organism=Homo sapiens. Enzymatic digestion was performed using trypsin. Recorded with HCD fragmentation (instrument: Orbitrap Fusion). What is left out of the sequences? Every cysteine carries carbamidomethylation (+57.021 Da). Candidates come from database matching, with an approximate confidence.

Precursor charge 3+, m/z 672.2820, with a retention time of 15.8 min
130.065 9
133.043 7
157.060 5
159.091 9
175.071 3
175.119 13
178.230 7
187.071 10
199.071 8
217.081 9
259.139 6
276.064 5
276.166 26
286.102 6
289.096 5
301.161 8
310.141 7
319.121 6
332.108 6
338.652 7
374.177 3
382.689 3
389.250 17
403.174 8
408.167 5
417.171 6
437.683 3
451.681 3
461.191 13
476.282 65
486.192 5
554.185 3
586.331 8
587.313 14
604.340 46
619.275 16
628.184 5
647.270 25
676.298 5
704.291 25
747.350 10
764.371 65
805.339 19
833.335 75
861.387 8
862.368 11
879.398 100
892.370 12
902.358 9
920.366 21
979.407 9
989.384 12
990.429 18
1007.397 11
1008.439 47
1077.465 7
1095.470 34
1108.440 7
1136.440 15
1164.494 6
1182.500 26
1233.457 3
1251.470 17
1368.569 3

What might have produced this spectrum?
GSRCWGESSEDCQSLTR (near certain, 99%)

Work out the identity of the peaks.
[(133.043, "Imm-C(cam)"), (157.060, "SS-H2O internal"), (159.091, "Imm-W"), (175.071, "SS internal"), (175.119, "y1"), (187.071, "GE internal"), (199.071, "ES-H2O internal"), (217.081, "ES internal"), (259.139, "y2-NH3"), (276.064, "DC internal"), (276.166, "y2"), (289.096, "CQ internal"), (301.161, "b3"), (332.108, "SED internal"), (374.177, "y6-NH3++"), (382.689, "y6++"), (389.250, "y3"), (408.167, "b7-H2O++"), (417.171, "b7++"), (451.681, "b8-H2O++"), (461.191, "b4"), (476.282, "y4"), (586.331, "y5-H2O"), (587.313, "y5-NH3"), (604.340, "y5"), (619.275, "a5"), (647.270, "b5"), (676.298, "a6"), (704.291, "b6"), (747.350, "y6-NH3"), (764.371, "y6"), (805.339, "a7"), (833.335, "b7"), (861.387, "y7-H2O"), (862.368, "y7-NH3"), (879.398, "y7"), (892.370, "a8"), (902.358, "b8-H2O"), (920.366, "b8"), (979.407, "y16++"), (989.384, "b9-H2O"), (990.429, "y8-H2O"), (1007.397, "b9"), (1008.439, "y8"), (1077.465, "y9-H2O"), (1095.470, "y9"), (1108.440, "a10"), (1136.440, "b10"), (1164.494, "y10-H2O"), (1182.500, "y10"), (1233.457, "b11-H2O"), (1251.470, "b11"), (1368.569, "y12")]

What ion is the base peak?
What appears at m/z 879.398 is y7, namely the last 7 residues (DCQSLTR), charge 1+.